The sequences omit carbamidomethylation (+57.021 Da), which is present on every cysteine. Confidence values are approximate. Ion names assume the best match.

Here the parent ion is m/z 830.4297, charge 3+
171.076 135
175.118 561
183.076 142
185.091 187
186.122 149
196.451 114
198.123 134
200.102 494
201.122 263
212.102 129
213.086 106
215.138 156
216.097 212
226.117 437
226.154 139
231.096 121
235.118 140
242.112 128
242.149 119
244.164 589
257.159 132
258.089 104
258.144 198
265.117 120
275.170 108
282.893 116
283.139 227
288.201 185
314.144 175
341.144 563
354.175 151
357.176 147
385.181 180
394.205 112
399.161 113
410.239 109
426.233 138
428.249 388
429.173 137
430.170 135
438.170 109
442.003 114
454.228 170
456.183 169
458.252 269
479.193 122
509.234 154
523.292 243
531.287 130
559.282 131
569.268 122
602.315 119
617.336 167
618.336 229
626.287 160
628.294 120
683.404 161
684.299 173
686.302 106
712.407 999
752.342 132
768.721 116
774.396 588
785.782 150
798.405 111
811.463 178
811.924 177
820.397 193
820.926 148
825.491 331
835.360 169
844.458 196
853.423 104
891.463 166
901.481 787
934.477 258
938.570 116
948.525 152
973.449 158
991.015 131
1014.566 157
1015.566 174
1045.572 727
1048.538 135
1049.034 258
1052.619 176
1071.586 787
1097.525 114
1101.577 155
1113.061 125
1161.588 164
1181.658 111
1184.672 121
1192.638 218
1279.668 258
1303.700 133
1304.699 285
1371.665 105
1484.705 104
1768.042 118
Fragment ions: 244.164 (y2 +PK), 428.249 (y4 +PS), 683.404 (y7 +AAL), 811.463 (y8 +Q), 948.525 (y9 +H), 1045.572 (y10 +P), 523.292 (y10++), 1192.638 (y11 +F), 1279.668 (y12 +S), 811.924 (y15++ +TEL), 934.477 (y18++ +SSA), 991.015 (y19++ +I), 1048.538 (y20++ +D), 774.396 (y22+++ +PQ), 394.205 (b4), 509.234 (b5 +D), 1097.525 (b11), 226.154 (y2-H2O), 410.239 (y4-H2O), 1049.034 (y20++ M+1)
Possible peptides:
1) PAPQDISSATELSFPHQAALPSPK (near certain)
Mods: none
Elemental formula: C111H173N29O36
Precursor mass error: +3.0 ppm
Species: Sparus aurata
Residues the ladder does not order: P1-A2, P3-Q4, S7-A9, T10-E11, A18-L20, P21-S22, P23-K24

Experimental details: The sample under study is from Sparus aurata. Experimental condition: material: skin mucus; treatment: hypoxia. Enzymatic digestion was performed using trypsin. Measured on Q Exactive.